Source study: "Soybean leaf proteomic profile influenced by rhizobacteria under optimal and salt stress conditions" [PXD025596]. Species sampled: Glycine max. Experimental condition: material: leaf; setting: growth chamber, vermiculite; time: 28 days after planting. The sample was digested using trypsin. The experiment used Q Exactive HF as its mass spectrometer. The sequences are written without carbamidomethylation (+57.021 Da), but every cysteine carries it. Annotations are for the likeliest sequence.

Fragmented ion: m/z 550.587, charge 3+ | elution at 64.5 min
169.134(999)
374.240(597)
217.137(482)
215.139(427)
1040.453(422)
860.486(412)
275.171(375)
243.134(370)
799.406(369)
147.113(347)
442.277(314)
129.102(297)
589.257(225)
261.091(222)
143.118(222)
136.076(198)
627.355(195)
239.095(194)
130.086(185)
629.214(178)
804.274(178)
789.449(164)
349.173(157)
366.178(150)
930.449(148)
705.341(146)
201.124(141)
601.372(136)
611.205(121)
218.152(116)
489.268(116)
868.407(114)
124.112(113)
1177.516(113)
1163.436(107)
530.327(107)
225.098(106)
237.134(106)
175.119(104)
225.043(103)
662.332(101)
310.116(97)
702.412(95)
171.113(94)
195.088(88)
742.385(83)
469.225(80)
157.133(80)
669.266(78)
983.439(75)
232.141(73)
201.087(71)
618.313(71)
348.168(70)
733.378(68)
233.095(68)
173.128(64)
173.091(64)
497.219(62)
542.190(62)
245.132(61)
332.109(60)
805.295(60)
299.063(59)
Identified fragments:
147.113	y1 +K
218.152	y2 +A
275.171	y3 +G
374.240	y4 +V
489.268	y5 +D
618.313	y6 +E
705.341	y7 +S
868.407	y8 +Y
983.439	y9 +D
1040.453	y10 +G
1177.516	y11 +H
589.257	y11 2+
245.132	b2 +LM
129.102	y1-H2O
130.086	y1-NH3
201.124	y2-NH3
217.137	a2
310.116	int. HGD
332.109	int. SED
348.168	int. EVH-H2O
366.178	int. EVH
497.219	int. MEVH
136.076	Imm-Y
Rank 1: LMEVHGDYSEDVGAK (prob. 99%)
PTMs: none
Molecular formula: C70H108N18O26S
Matched intensity: 40%
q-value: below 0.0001